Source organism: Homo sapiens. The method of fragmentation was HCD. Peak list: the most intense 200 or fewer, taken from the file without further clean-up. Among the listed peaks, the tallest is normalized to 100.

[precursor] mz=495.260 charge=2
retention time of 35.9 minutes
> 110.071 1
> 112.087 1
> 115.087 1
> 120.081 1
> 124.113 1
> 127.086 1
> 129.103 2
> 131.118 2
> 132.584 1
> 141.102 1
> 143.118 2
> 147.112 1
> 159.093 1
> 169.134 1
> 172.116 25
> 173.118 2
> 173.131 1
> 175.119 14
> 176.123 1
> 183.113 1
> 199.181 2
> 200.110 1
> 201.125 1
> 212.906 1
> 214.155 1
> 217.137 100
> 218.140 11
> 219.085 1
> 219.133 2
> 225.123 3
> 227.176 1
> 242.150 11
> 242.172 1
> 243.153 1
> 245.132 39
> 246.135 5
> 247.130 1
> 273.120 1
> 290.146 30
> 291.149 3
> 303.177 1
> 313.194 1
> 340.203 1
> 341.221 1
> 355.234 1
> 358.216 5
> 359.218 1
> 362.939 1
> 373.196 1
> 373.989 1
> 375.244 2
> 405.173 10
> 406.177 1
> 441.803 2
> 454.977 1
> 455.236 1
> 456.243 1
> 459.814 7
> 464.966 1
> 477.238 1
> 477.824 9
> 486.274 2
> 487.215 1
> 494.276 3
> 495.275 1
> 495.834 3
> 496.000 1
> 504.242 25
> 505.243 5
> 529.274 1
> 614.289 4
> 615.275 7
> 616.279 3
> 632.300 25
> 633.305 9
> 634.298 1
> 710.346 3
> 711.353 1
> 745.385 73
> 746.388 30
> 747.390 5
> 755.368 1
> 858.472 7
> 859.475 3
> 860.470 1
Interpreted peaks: y1 +R = 175.119, y2 +D = 290.146, y3 +D = 405.173, y4 +V = 504.242, y5 +Q = 632.300, y6 +L = 745.385, y6 2+ = 373.196, y7 +I = 858.472, b2 +MI = 245.132, b3 +L = 358.216, b4 +Q = 486.274, y2-NH3 = 273.120, y4-NH3 = 487.215, y5-H2O = 614.289, y5-NH3 = 615.275, b3-H2O = 340.203, a2 = 217.137, internal-IL-CO = 199.181, internal-LQ-CO = 214.155, internal-IL = 227.176, internal-LQ = 242.150, internal-LQV = 341.221, internal-ILQ = 355.234, internal-LQVD = 456.243, immonium R-NH3 = 112.087, y1 isotope = 176.123, a2 isotope = 218.140, internal-LQ isotope = 243.153, b2 isotope = 246.135, y2 isotope = 291.149, b3 isotope = 359.218, y3 isotope = 406.177, y4 isotope = 505.243, y5-NH3 isotope = 616.279, y5 isotope = 633.305, y6 isotope = 746.388, y6 2nd isotope = 747.390, y7 isotope = 859.475
Likeliest peptide: MILQVDDR - 99%
Chemical formula: C41H72N12O14S; Theoretical neutral mass: 988.5012 Da; Backbone bonds with an ion: 7 of 7; Protein match: Epidermal growth factor receptor kinase substrate 8 (EPS8, Q12929); Residues: 105-112; Residues the ladder does not order: none